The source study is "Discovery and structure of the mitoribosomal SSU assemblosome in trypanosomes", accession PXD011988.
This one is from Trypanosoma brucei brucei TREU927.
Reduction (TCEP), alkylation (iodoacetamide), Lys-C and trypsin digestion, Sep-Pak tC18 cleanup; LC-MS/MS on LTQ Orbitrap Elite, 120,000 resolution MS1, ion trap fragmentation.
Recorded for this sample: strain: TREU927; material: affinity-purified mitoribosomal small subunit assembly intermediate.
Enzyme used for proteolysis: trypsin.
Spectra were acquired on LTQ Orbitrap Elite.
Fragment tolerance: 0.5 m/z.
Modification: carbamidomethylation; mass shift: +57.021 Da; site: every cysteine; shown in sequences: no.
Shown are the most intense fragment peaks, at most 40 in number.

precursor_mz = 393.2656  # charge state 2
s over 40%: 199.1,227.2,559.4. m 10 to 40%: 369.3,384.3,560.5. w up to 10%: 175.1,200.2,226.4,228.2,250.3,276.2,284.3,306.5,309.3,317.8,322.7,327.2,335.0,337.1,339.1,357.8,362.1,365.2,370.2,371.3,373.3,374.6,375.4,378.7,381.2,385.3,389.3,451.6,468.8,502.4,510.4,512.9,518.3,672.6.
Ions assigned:
y1	175.1
a2	199.1
b2	227.2
y2	276.2
b3	284.3
a4	369.3
p-18^2	384.3
y3	389.3
y4	502.4
b5	510.4
y5	559.4
y5 iso1	560.5
y6	672.6
Putative peptide: LLGIITR 0.99
Formula: C36H68N10O9; Precursor error: -0.5 ppm; Backbone bonds with an ion: 6 of 6; Organism: Trypanosoma brucei; Neutral mass: 784.517 Da; Residues the ladder does not order: none